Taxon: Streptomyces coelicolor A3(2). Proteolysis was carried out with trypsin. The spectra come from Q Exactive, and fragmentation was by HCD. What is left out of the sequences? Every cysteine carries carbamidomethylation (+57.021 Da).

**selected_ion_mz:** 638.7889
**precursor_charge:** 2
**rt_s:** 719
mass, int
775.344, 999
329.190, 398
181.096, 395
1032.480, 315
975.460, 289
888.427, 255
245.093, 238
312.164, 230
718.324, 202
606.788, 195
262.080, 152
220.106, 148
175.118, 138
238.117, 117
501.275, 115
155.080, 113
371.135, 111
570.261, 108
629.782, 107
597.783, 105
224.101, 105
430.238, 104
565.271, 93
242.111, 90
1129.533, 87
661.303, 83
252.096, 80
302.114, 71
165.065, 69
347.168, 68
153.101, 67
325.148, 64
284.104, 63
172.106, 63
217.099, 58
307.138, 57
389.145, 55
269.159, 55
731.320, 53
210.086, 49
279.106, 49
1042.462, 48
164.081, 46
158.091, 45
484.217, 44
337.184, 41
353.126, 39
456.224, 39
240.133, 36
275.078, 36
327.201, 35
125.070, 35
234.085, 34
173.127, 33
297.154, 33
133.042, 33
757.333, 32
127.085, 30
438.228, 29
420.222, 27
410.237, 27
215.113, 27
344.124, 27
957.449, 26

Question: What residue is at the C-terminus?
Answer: Arginine (R).

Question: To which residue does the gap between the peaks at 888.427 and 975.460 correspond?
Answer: The spacing of 87.033 matches serine (S), whose residue mass is 87.032.

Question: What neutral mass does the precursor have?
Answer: Taking the proton mass 1.00728 off the m/z and then multiplying by 2 gives 1275.563 Da.

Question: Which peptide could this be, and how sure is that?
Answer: M[Oxidation]PGSIGGCATPGR 0.99

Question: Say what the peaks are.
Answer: {"175.118": "y1", "329.190": "y3", "430.238": "y4", "501.275": "y5", "661.303": "y6", "718.324": "y7", "775.344": "y8", "888.427": "y9", "975.460": "y10", "1032.480": "y11", "1129.533": "y12", "565.271": "y12++", "245.093": "b2", "302.114": "b3", "389.145": "b4", "158.091": "y1-NH3", "215.113": "y2-NH3", "312.164": "y3-NH3", "757.333": "y8-H2O", "957.449": "y10-H2O", "181.096": "b2-CH4SO", "238.117": "b3-CH4SO", "284.104": "b3-H2O", "325.148": "b4-CH4SO", "371.135": "b4-H2O", "438.228": "b5-CH4SO", "484.217": "b5-H2O", "217.099": "a2", "606.788": "p-CH4SO++", "629.782": "p-H2O++", "127.085": "internal PG-CO", "155.080": "internal PG", "224.101": "internal PGS-H2O", "242.111": "internal PGS", "275.078": "internal GGC", "133.042": "immonium C(cam)"}

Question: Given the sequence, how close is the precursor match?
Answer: By calculation the m/z is 638.7923, which means an error of -5.3 ppm.

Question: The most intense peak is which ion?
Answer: m/z 775.344 represents y8, namely the last 8 residues (GGCATPGR), charge 1+.

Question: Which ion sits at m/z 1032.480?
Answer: m/z 1032.480 represents y11, namely the last 11 residues (GSIGGCATPGR), charge 1+.

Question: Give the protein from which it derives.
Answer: Large ribosomal subunit protein uL3 (rplC, Q9L0E0), residues 146 to 158.